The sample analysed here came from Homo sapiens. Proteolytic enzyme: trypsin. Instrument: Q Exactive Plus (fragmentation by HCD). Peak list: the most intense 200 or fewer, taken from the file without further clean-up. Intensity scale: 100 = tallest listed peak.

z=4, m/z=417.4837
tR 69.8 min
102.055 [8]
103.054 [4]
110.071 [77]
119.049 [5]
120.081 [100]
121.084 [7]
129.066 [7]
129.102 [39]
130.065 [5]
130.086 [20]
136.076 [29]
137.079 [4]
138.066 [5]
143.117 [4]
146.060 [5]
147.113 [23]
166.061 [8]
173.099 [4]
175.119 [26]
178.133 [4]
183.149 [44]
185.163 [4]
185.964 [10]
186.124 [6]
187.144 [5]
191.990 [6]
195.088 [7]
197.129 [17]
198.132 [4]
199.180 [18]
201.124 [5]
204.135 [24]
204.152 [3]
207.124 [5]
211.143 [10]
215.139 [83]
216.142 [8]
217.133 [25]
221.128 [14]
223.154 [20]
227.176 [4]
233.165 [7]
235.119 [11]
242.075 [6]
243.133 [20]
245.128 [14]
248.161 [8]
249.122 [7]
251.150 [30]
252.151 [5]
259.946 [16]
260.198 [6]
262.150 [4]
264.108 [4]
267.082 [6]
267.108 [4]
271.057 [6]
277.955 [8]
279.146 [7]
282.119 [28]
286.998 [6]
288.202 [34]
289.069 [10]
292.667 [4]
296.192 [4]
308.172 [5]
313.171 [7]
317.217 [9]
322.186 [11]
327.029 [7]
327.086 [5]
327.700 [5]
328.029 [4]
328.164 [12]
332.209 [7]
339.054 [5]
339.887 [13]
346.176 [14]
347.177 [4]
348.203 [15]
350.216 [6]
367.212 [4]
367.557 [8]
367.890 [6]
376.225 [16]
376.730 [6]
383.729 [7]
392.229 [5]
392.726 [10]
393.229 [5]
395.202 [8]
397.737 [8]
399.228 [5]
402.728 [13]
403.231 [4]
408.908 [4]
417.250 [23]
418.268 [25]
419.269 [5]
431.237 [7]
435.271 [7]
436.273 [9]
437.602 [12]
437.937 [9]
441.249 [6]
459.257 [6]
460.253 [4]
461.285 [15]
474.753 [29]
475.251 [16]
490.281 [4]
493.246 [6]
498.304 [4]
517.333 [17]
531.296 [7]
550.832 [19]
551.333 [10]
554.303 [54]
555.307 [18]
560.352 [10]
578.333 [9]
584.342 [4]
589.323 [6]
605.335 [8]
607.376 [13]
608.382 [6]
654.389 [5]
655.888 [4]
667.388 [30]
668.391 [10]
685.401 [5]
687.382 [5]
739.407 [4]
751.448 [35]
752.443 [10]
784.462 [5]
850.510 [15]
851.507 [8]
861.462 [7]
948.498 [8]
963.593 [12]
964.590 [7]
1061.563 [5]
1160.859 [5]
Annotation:
y1 +R	175.119
y2 +L	288.202
y4 +HE	554.303
y5 +I	667.388
y6(2+) +H	402.728
y7 +G	861.462
y7(2+)	431.237
y8 +S	948.498
y8(2+)	474.753
y9(2+) +L	531.296
b2 +LP	211.143
b4 +FT	459.257
b4-H2O	441.249
a2	183.149
int. SGH-H2O	264.108
int. SGH	282.119
int. GHI	308.172
int. PFT-H2O	328.164
int. PFT	346.176
int. LSGH	395.202
int. PFTF	493.246
immonium E	102.055
immonium H	110.071
immonium F	120.081
immonium F isotope	121.084
int. PFT isotope	347.177
y6(2+) isotope	403.231
y8(2+) isotope	475.251
y4 isotope	555.307
y5 isotope	668.391
Peptide call: LPFTFLSGHIHELR (0.99)
Chemical formula: C79H119N21O19 | Calculated monoisotopic mass: 1665.8991 Da | Matched intensity: 34% | From protein: Intermembrane lipid transfer protein VPS13B (VPS13B, Q7Z7G8) | Species: Homo sapiens | Neutral mass: 1665.906 Da
Probable co-eluting peptide: IEIPIHIVPHVTIGK, 4+, precursor 417.26. Ions: y1 147.113, y2 204.135, b2 243.133, y3 317.217, y4 418.268, y5 517.333, y6 654.389, y7 751.448, y8 850.510, y9 963.593